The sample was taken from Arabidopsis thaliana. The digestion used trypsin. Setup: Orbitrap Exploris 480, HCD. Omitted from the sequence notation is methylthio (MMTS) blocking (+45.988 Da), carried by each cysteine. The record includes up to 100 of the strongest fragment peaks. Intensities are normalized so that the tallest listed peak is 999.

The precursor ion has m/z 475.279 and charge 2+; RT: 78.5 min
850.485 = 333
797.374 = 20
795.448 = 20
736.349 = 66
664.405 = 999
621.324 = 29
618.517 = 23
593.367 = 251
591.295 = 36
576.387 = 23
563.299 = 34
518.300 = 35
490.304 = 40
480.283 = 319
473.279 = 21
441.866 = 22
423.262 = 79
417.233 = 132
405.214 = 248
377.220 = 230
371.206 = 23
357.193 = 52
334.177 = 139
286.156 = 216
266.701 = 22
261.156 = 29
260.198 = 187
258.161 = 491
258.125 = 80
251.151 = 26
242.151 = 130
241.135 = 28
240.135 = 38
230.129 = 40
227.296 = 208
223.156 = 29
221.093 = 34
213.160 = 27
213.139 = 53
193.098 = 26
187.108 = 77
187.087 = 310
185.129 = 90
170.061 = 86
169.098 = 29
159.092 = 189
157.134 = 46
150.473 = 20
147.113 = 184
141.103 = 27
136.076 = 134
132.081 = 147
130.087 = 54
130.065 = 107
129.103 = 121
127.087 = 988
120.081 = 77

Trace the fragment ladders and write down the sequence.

The precursor appears at m/z 475.279 with charge 2+; its neutral mass is 948.543 Da.

y ions in order from the C-terminus, measured from water plus a proton (19.018):
y1 147.113: +128.095 = K
y2 260.198: +113.085 = L/I
y3 423.262: +163.064 = Y
y4 480.283: +57.021 = G
y5 593.367: +113.084 = L/I
y6 664.405: +71.038 = A
y7 850.485: +186.080 = W
Subtracting the last y ion from MH+: 99.07 = V

b ladder, read from the N-terminal end, beginning with a proton (1.007):
b2 286.156: +285.149 = a gap that may be E + R, or V + W (this step gives no order)
b3 357.193: +71.037 = A

Peptide: VWAIGYIK | calculated mass: 948.543 Da. These steps cannot tell L from I.

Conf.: 99%
Fragment matches:
664.405,y6+
258.161,a2+
850.485,y7+
480.283,y4+
593.367,y5+
405.214,int AIGY
286.156,b2+
159.092,immonium W
260.198,y2+
147.113,y1+
334.177,int IGY
136.076,immonium Y
417.233,y7-NH3++
242.151,int AIG
129.103,y1-H2O+
185.129,int AI
258.125,int WA
423.262,y3+
130.087,y1-NH3+
357.193,b3+
157.134,int AI-CO
230.129,int WA-CO
221.093,int GY
193.098,int GY-CO
371.206,int WAI